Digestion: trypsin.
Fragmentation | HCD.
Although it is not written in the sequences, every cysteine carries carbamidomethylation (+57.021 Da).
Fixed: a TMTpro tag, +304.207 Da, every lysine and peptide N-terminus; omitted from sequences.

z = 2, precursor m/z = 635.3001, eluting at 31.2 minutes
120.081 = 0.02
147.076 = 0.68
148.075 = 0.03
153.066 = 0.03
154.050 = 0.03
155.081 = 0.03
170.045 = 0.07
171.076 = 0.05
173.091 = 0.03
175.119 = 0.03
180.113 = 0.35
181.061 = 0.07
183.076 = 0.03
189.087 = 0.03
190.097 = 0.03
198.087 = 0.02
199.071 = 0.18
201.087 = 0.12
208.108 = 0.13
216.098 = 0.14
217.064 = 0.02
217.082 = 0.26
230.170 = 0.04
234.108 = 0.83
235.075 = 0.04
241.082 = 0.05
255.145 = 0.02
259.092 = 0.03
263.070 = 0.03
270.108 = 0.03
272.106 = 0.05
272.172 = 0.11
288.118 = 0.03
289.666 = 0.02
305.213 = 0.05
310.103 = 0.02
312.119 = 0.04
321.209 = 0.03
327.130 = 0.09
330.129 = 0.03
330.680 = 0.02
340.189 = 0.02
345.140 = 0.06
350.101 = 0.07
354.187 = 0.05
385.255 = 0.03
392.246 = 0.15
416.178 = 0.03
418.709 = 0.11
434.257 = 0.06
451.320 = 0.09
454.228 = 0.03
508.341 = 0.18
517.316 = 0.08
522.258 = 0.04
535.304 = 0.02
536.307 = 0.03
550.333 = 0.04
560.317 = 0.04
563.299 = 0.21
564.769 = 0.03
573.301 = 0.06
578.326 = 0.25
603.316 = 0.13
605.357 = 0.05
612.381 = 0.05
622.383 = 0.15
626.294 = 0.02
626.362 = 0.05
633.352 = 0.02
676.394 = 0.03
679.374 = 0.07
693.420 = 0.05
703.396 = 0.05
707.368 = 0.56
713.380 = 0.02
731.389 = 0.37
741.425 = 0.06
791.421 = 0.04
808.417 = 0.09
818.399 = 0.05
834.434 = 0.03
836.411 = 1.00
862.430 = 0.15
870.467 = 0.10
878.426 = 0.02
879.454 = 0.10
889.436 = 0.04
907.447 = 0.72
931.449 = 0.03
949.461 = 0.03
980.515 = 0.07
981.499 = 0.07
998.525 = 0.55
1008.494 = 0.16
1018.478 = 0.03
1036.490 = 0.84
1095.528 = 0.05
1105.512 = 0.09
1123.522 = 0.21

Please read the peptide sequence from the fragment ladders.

A precursor at m/z 635.3001 with charge 2+ means a neutral mass of 1268.586 Da.

b fragments, read from the N-terminus, starting with one proton (1.007):
b1 392.246: +391.239 = S with the terminal +304.21
b2 578.326: +186.080 = W
b3 707.368: +129.042 = E
b4 836.411: +129.043 = E
b5 907.447: +71.036 = A
b6 1036.490: +129.043 = E
b7 1123.522: +87.032 = S
Delta mass, final b ion to full peptide (MH+ minus water): 128.06 = Q

Result: SWEEAESQ, 1268.585 Da (calculated).

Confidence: confident
Annotated peaks: 836.411: b4 | 1036.490: b6 | 234.108: y2 | 907.447: b5 | 147.076: y1 | 707.368: b3 | 217.082: y2-NH3 | 578.326: b2 | 1123.522: b7 | 1008.494: a6 | 392.246: b1 | 216.098: y2-H2O | 201.087: int. EA | 879.454: a5 | 808.417: a4 | 1105.512: b7-H2O | 679.374: a3 | 345.140: y3-H2O | 305.213: intact tag | 241.082: int. EE-H2O | 818.399: b4-H2O | 1095.528: a7 | 550.333: a2 | 560.317: b2-H2O | 889.436: b5-H2O | 312.119: int. EEA-H2O | 259.092: int. EE | 270.108: int. AES-H2O | 1018.478: b6-H2O | 183.076: int. EA-H2O | 173.091: int. EA-CO | 416.178: y4-H2O | 288.118: int. AES | 330.129: int. EEA | 626.294: parent-H2O²⁺